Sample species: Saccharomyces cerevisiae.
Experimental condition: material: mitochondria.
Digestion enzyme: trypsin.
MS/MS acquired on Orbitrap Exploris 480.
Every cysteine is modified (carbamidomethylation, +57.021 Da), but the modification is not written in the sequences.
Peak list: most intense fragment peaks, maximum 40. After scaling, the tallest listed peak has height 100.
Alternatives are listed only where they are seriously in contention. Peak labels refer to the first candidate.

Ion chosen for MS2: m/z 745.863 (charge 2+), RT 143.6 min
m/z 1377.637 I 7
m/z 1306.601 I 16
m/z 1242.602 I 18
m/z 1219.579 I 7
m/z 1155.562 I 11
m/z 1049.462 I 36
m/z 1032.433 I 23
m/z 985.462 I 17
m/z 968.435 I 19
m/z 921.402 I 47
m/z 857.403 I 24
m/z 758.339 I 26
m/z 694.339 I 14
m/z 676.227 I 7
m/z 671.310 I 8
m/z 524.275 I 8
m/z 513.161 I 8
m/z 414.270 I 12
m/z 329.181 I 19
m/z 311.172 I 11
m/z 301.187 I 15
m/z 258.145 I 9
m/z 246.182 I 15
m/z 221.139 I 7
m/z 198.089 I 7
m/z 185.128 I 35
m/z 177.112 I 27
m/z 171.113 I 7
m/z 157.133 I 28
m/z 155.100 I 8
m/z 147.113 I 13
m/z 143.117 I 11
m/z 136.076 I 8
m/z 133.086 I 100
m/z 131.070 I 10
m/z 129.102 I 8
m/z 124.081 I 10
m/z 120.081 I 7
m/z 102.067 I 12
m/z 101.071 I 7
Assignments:
147.113: y1 +K
246.182: y2 +V
524.275: y4 +YD
671.310: y5 +M(ox)
758.339: y6 +S
921.402: y7 +Y
1049.462: y8 +Q
1219.579: y10 +GI
1306.601: y11 +S
1377.637: y12 +A
185.128: b2 +IA
329.181: b4 +SG
129.102: y1-H2O
694.339: y6-CH4SO
857.403: y7-CH4SO
985.462: y8-CH4SO
1032.433: y8-NH3
1155.562: y10-CH4SO
1242.602: y11-CH4SO
311.172: b4-H2O
157.133: a2
301.187: a4
143.117: int(GI-CO)
171.113: int(GI)
258.145: int(SGI)
101.071: Imm-Q
136.076: Imm-Y
Match: IASGIQYSM(ox)YDVK
Assignment confidence: very high, 99%
Theoretical neutral mass: 1489.7123 Da | Explained intensity: 66% | Taxon: Saccharomyces cerevisiae | Cleavage: one end was not made by the enzyme